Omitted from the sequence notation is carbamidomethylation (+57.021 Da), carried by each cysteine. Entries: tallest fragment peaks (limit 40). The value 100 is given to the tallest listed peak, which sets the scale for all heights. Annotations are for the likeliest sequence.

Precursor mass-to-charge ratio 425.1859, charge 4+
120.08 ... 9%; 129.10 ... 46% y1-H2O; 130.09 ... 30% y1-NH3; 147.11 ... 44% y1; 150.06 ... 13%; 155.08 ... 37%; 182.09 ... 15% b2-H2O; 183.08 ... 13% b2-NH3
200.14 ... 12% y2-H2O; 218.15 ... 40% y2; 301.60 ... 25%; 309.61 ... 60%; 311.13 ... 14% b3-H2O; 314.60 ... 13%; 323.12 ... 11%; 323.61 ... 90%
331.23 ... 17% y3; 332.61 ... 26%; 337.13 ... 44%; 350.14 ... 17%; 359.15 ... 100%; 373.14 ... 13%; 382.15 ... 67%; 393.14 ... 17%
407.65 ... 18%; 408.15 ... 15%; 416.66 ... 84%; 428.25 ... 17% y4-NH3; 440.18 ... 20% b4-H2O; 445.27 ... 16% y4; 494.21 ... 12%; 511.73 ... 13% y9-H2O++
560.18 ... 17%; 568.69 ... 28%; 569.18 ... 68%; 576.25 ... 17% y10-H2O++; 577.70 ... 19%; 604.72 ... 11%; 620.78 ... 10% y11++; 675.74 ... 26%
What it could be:
  QAEEAEEQSNVNLAK and a calcium ion in place of two protons (+37.947 Da), position not fixed by the fragments 40%

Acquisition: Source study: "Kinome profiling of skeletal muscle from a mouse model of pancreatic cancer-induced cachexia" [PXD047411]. The biological source of the sample is Mus musculus. The sample: strain: C57BL/6J; material: quadriceps muscle; extract: multiplexed kinase inhibitor bead enrichment. Proteins were subjected to digestion with trypsin. The fragmentation method was HCD, and the measurements were made on Q Exactive HF.